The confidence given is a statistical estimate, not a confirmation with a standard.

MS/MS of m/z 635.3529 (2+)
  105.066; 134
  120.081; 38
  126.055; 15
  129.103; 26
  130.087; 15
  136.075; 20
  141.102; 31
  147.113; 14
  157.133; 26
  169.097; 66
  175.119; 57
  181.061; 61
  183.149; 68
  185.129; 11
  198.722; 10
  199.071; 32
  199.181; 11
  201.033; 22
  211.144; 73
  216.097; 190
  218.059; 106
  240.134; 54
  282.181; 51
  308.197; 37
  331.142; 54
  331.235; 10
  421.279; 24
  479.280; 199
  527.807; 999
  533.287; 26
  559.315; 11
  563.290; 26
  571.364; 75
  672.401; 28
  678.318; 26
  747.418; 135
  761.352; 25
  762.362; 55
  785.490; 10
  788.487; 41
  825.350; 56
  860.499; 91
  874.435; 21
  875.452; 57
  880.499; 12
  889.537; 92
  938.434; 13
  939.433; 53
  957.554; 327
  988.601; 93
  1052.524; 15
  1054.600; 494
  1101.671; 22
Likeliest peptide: SQPPLLTQMVR
Reliability: confident
Formula: C55H96N16O16S | Calculated mass: 1268.6911 Da | Precursor error: +0.1 ppm | Explained intensity: 65% | Bonds covered: 6 of 10 | Protein match: Trehalase (SMACR_00220, A0A8S9A3Y8) | Location: 227-237
Labelled peaks: 175.119 y_1, 183.149 int PL-CO, 199.071 b_2-NH3, 211.144 int PL, 216.097 b_2, 308.197 int PPL, 421.279 int PPLL, 479.280 y_8++, 527.807 y_9++, 533.287 y_4, 747.418 y_6, 860.499 y_7, 957.554 y_8, 1054.600 y_9

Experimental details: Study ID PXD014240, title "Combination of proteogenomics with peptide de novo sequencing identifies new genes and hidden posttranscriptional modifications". Source species: Sordaria macrospora. Conditions of this sample: strain: R19027 (wild type); genotype: wild type; genome: PRJNA391581; material: mycelium; time: 7 days; medium: BMM liquid medium; method: trypsin digestion, pH 8. The digestion used trypsin.